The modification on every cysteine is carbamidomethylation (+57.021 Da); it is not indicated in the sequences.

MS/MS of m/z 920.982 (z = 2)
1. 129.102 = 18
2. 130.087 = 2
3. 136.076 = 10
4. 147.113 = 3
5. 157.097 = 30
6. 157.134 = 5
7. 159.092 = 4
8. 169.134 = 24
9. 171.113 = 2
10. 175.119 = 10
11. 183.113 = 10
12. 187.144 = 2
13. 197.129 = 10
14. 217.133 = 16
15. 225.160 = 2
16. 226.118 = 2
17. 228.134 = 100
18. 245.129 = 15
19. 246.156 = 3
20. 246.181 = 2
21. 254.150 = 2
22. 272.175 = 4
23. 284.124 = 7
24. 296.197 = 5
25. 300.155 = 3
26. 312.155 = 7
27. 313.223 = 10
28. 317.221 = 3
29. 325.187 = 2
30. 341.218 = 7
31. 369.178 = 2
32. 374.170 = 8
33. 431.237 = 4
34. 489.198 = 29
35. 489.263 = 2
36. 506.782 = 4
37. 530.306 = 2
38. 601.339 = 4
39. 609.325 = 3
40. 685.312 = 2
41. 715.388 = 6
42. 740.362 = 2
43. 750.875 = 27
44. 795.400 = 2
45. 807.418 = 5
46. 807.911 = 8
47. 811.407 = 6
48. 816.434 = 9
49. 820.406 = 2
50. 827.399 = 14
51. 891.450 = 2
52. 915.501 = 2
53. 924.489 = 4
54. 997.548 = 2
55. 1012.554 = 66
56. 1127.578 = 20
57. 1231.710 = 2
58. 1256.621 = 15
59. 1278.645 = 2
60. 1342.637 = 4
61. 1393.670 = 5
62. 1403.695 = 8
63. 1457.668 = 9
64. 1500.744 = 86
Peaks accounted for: {"y(1) +R": 175.119, "y(2) +A": 246.156, "y(4) +NA": 431.237, "y(5) +V": 530.306, "y(6) +A": 601.339, "y(7) +N": 715.388, "y(8) +T": 816.434, "y(9) +V": 915.501, "y(10) +P": 1012.554, "y(10)^2": 506.782, "y(11) +D": 1127.578, "y(12) +E": 1256.621, "y(13) +F": 1403.695, "y(14) +P": 1500.744, "y(14)^2": 750.875, "y(15)^2 +L": 807.418, "b(2) +GV": 157.097, "b(3) +A": 228.134, "b(4) +L": 341.218, "b(8)-H2O": 811.407, "a(2)": 129.102, "a(4)": 313.223, "int(PV-CO)": 169.134, "int(VA)": 171.113, "int(PV)": 197.129, "int(PF-CO)": 217.133, "int(PF)": 245.129, "int(DPV)": 312.155, "int(PFE)": 374.170, "int(PFED)": 489.198}
Sequence: GVALPFEDPVTNAVNAAR
Conf.: 99%
Competing matches: nothing close
Modifications: none | Chemical formula: C81H129N23O26 | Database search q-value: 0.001 | Protein's organism: Myxococcus xanthus | Precursor neutral mass: 1839.949 Da | Stretches of unproven order: G1-V2, N15-A16

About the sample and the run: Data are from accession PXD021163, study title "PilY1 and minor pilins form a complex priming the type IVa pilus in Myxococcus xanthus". The sample analysed here came from Myxococcus xanthus DK 1622. The sample was digested using trypsin. Measured on Q Exactive.